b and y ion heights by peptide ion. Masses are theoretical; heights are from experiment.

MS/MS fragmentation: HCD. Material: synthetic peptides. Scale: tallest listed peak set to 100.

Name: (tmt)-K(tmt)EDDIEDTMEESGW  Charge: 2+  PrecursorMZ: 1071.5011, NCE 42
205.097 -- 25 = y1 / 262.119 -- 16 = y2 / 349.151 -- 1 = y3 / 587.428 -- 9 = b1 / 652.343 -- 100 = b7^2+ / 702.867 -- 20 = b8^2+ / 716.471 -- 4 = b2 / 768.387 -- 3 = b9^2+ / 831.498 -- 11 = b3 / 832.908 -- 1 = b10^2+ /
946.525 -- 28 = b4 / 1059.609 -- 3 = b5 / 1188.651 -- 4 = b6 / 1303.678 -- 11 = b7 / 1404.726 -- 1 = b8

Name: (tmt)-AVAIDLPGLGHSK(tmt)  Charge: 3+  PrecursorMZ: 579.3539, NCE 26
300.687 -- 33 = y3^2+ / 329.198 -- 22 = y4^2+ / 376.276 -- 9 = y1 / 385.740 -- 10 = y5^2+ / 400.276 -- 3 = b2 / 414.250 -- 3 = y6^2+ / 462.777 -- 79 = y7^2+ / 471.313 -- 3 = b3 / 519.319 -- 100 = y8^2+ / 576.832 -- 2 = y9^2+ /
584.397 -- 5 = b4 / 600.367 -- 19 = y3 / 633.374 -- 1 = y10^2+ / 637.377 -- 23 = b11^2+ / 657.388 -- 34 = y4 / 668.893 -- 3 = y11^2+ / 680.893 -- 11 = b12^2+ / 699.424 -- 85 = b5 / 718.427 -- 4 = y12^2+ / 770.472 -- 3 = y5 /
812.508 -- 58 = b6 / 827.494 -- 10 = y6 / 924.546 -- 12 = y7 / 966.582 -- 15 = b8 / 1079.666 -- 7 = b9 / 1136.688 -- 13 = b10

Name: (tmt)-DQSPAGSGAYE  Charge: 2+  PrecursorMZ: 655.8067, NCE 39
148.060 -- 29 = y1 / 311.124 -- 59 = y2 / 345.197 -- 36 = b1 / 473.256 -- 40 = b2 / 560.288 -- 100 = b3 / 657.341 -- 5 = b4 / 728.378 -- 25 = b5 / 785.399 -- 17 = b6 / 872.431 -- 12 = b7 / 929.453 -- 35 = b8 /
1000.490 -- 19 = b9

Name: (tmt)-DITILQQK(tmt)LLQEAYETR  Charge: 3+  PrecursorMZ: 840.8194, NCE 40
175.119 -- 50 = y1 / 276.167 -- 93 = y2 / 345.197 -- 100 = b1 / 405.209 -- 9 = y3 / 458.281 -- 42 = b2 / 559.329 -- 76 = b3 / 568.273 -- 9 = y4 / 639.310 -- 38 = y5 / 672.413 -- 70 = b4 / 699.940 -- 47 = b8^2+ /
740.422 -- 6 = y10^2+ / 756.482 -- 28 = b9^2+ / 768.352 -- 13 = y6 / 785.497 -- 43 = b5 / 804.451 -- 7 = y11^2+ / 813.024 -- 19 = b10^2+ / 868.481 -- 8 = y12^2+ / 877.053 -- 17 = b11^2+ / 896.411 -- 22 = y7 / 913.556 -- 25 = b6 /
925.023 -- 9 = y13^2+ / 941.574 -- 25 = b12^2+ / 977.093 -- 10 = b13^2+ / 981.565 -- 6 = y14^2+ / 1009.495 -- 27 = y8 / 1032.089 -- 6 = y15^2+ / 1041.614 -- 17 = b7 / 1058.625 -- 13 = b14^2+ / 1088.631 -- 9 = y16^2+ / 1122.579 -- 30 = y9 /
1123.146 -- 3 = b15^2+ / 1173.670 -- 7 = b16^2+ / 1479.837 -- 7 = y10 / 1607.895 -- 5 = y11 / 1735.954 -- 2 = y12